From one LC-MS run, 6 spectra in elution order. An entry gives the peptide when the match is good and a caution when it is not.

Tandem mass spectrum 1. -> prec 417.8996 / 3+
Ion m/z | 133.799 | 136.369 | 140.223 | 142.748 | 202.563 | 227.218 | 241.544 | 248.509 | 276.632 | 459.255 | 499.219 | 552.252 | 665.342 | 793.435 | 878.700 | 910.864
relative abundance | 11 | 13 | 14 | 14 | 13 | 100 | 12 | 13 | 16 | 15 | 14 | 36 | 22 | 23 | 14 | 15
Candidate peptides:
1. REEHLKPSQK: 0.80
2. something else: 0.20
Identified fragments: b4²⁺ 276.632; y4 459.255; b4 552.252; b5 665.342; b6 793.435

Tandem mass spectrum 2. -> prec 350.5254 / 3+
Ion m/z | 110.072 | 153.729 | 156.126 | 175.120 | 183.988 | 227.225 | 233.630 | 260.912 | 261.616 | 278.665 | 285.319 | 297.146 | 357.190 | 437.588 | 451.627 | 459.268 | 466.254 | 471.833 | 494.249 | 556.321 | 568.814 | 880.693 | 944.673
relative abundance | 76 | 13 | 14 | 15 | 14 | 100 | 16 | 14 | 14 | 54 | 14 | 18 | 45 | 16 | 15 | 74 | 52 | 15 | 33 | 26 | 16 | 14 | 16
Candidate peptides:
1. RAEHPGGVAR: 0.85
2. something else: 0.15
Precursor mass error: +1.7 ppm
Protein match: RalA-binding protein 1 (ralbp1, Q6NYN4)
Identified fragments: imm H 110.072; y1 175.120; y6²⁺ 278.665; b3 357.190; y5 459.268; a4 466.254; b4 494.249; y6 556.321

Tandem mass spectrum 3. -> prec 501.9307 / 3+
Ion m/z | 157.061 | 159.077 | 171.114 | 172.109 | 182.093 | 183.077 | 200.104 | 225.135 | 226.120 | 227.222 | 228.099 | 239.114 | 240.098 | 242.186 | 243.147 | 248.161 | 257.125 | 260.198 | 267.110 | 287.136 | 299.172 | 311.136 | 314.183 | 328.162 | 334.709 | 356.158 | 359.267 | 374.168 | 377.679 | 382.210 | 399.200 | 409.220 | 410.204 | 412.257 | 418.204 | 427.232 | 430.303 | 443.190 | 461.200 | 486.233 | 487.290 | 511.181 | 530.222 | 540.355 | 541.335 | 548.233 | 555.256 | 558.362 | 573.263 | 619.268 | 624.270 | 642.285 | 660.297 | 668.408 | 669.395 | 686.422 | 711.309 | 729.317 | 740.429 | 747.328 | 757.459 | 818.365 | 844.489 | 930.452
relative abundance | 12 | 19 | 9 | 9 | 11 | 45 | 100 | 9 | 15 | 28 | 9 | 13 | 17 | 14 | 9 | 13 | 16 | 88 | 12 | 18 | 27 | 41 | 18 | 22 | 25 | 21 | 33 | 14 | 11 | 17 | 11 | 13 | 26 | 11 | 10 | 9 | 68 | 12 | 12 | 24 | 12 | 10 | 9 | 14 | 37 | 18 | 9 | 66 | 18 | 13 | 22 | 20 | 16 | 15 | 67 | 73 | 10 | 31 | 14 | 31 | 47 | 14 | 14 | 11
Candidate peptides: none found

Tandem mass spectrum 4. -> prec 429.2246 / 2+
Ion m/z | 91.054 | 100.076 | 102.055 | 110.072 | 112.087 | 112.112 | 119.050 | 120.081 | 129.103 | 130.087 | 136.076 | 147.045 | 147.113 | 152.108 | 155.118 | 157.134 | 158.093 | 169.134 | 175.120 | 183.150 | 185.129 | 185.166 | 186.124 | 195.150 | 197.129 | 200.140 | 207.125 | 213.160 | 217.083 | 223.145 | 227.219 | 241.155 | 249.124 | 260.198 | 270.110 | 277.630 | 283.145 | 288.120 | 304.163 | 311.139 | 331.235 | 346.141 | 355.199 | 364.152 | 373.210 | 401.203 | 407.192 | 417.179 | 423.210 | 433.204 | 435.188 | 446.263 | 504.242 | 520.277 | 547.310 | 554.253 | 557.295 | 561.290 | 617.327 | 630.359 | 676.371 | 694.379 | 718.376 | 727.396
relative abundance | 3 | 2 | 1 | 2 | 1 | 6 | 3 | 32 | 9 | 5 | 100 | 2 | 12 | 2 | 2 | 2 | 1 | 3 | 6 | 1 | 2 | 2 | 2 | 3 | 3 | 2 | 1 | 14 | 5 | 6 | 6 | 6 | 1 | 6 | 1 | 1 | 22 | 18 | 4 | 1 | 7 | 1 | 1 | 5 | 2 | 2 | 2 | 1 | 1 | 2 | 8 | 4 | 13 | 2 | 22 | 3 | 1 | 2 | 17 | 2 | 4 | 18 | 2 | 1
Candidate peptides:
1. YFTDAIK: 0.95
Precursor mass error: +1.8 ppm
Protein match: Uncharacterized protein isoform X1 (si:dkey-33c12.4, A0AC58H152)
Identified fragments: imm F 120.081; y1-H2O 129.103; y1-NH3 130.087; imm Y 136.076; y1 147.113; int. AI-CO 157.134; int. AI 185.129; int. TD 217.083; int. FT 249.124; y2 260.198; int. TDA-H2O 270.110; a2 283.145; int. TDA 288.120; b2 311.139; y3 331.235; int. FTD-H2O 346.141; int. FTD 364.152; int. TDAI 401.203; int. FTDA 435.188; y4 446.263; y5 547.310; y6-H2O 676.371; y6 694.379

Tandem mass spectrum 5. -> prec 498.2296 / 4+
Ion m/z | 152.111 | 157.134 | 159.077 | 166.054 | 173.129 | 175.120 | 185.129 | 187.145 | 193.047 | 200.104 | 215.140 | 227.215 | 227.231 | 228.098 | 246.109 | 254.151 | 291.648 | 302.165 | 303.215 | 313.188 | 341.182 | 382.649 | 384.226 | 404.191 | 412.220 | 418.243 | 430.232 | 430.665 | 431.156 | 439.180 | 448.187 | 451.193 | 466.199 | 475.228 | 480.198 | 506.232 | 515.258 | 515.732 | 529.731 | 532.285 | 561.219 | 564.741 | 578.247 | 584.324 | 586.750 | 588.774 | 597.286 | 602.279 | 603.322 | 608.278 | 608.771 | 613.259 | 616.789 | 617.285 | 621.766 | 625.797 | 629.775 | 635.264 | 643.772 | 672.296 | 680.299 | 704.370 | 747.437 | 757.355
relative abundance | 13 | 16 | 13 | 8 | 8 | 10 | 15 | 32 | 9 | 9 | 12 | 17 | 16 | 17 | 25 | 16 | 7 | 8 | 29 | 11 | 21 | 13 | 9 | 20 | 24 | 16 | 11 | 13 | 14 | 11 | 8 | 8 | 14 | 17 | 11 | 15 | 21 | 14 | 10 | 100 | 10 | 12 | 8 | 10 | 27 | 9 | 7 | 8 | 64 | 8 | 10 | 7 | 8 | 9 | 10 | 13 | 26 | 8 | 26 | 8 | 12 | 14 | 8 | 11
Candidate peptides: unassigned

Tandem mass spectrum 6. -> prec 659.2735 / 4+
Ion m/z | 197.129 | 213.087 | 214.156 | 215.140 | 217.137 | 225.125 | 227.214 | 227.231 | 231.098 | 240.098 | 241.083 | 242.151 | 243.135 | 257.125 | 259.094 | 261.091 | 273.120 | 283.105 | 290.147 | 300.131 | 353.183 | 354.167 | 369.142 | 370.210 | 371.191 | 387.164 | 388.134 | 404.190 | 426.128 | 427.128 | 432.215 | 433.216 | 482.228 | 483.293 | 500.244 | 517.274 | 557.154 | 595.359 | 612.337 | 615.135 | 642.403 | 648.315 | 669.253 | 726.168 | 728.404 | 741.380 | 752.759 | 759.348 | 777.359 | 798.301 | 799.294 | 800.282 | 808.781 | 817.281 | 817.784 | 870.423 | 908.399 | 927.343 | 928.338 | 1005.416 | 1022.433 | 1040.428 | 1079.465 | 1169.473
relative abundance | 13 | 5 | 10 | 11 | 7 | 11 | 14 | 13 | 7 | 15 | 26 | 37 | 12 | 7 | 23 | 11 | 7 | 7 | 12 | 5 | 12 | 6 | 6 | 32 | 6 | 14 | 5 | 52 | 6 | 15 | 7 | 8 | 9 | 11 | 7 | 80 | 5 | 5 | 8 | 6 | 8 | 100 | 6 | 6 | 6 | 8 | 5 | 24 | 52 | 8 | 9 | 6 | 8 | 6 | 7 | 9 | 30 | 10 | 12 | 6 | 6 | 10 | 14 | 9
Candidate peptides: unidentified

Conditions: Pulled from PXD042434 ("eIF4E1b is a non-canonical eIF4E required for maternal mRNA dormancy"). Species: Danio rerio. The digesting enzyme was trypsin. Note that fragmentation was by HCD.